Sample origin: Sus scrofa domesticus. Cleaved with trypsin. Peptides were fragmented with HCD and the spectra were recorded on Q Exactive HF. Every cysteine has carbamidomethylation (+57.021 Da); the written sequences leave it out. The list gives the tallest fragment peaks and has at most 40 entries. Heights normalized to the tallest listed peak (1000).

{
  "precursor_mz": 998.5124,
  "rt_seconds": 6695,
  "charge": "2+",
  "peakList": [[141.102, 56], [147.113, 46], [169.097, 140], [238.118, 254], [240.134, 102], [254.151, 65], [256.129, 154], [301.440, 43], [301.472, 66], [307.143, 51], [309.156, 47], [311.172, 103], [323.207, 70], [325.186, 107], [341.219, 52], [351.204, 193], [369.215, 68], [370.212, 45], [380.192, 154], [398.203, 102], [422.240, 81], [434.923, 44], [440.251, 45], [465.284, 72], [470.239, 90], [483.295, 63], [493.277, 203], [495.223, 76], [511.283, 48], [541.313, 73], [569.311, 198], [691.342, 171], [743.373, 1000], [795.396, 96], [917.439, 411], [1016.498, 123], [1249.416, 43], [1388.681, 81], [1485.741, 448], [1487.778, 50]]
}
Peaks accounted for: y1 +K at 147.113 | y2 +C at 307.143 | y4 +TS at 495.223 | y6 +PV at 691.342 | y8 +PE at 917.439 | y9 +V at 1016.498 | y12 +PFQ at 1388.681 | y13 +P at 1485.741 | y13(2+) at 743.373 | b3 +AAP at 240.134 | b4 +A at 311.172 | b5 +S at 398.203 | b6 +I at 511.283 | b5-18 at 380.192 | b6-18 at 493.277 | a6 at 483.295 | int. AP-28 at 141.102 | int. AP at 169.097 | int. PAS-18 at 238.118 | int. PAS at 256.129 | int. QVP at 325.186 | int. PASI at 369.215 | int. PPFQ at 470.239 | int. PPFQV at 569.311
Best match: AAPASIPPFQVPEPVTSCK
Confidence: 98%
Elemental formula: C90H142N22O27S
Intensity explained: 80%
Protein match: Alpha-fetoprotein (AFP, Q8MJ76)
Species: Sus scrofa